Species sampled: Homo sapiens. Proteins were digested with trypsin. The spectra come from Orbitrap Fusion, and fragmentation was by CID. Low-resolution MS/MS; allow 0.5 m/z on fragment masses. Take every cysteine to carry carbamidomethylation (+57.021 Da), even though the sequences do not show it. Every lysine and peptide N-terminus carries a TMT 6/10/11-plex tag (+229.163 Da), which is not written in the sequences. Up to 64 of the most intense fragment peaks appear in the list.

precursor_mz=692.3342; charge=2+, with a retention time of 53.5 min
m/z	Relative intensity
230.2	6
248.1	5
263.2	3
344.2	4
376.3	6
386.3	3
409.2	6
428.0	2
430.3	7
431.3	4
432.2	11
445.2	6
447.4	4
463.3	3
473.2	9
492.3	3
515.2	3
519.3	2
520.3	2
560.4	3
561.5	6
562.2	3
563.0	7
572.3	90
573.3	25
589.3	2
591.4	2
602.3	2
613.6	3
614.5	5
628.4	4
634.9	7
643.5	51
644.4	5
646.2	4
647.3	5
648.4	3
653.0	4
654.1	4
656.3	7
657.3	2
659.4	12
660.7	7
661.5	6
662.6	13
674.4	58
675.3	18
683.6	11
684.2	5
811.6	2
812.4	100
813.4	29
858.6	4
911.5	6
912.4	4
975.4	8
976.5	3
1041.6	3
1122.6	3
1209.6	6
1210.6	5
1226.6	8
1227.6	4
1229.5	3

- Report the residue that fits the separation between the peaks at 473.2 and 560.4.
  The gap amounts to 87.2; the matching residue is serine (S) at residue mass 87.0.

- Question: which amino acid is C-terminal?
  That is arginine (R).

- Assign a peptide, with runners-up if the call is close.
  NESHDYPHR (highly likely, 95%)

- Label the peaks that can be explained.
  b1 = 344.2; y3 = 409.2; a2 = 445.2; b2 = 473.2; b3 = 560.4; y4 = 572.3; y4 M+1 = 573.3; parent-H2O^2 = 683.6; b5 = 812.4; b5 M+1 = 813.4; y7 = 911.5; y7 M+1 = 912.4; b6 = 975.4; b6 M+1 = 976.5; b8 = 1209.6; b8 M+1 = 1210.6

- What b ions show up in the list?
  b1, b2, b3, b5, b6 and b8.